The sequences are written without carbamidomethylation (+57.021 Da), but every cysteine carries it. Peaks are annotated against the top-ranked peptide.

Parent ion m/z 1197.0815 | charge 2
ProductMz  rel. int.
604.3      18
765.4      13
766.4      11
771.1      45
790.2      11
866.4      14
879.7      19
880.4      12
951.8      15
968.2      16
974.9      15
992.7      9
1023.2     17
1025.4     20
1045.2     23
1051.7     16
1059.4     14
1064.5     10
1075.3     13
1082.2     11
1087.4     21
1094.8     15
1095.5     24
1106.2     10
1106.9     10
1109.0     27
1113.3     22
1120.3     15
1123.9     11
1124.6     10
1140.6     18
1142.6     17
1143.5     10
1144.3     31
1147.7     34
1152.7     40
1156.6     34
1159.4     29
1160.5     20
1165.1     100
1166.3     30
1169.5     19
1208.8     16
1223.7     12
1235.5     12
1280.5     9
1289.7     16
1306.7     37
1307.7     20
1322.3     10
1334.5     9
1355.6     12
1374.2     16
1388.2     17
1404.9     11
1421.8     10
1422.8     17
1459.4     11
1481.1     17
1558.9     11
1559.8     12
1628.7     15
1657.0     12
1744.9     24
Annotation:
y13-H2O^2+: 771.1
y11: 1306.7
y14: 1744.9
b8: 1087.4
y11 isotope: 1307.7
b9-NH3: 1169.5
y7: 879.7
y10^2+: 604.3
y11-NH3: 1289.7
b13: 1628.7
y9: 1094.8
y6: 765.4
y13 isotope: 1559.8
y13: 1558.9
y12: 1421.8
Candidates, best first: {"M(+15.99)KDEEWHDVINTNLNSLYR": "almost certain, 99%"}
Modified residues: oxidation on M1
Theoretical neutral mass: 2392.1118 Da
Precursor error: +15.3 ppm
Share of listed intensity explained: 25%
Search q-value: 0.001
Neutral mass: 2392.148 Da
Order not shown by the fragments: M1-E5, N11-T12, L14-R19

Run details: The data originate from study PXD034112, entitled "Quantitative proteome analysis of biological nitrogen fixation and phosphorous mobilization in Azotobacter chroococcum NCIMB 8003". Sample conditions: organism: Azotobacter chroococcum; strain: NCIMB 8003; material: cells. The enzyme used for digestion was trypsin. Measured on Orbitrap Fusion (CID). MS2 resolution: low (0.5 m/z tolerance).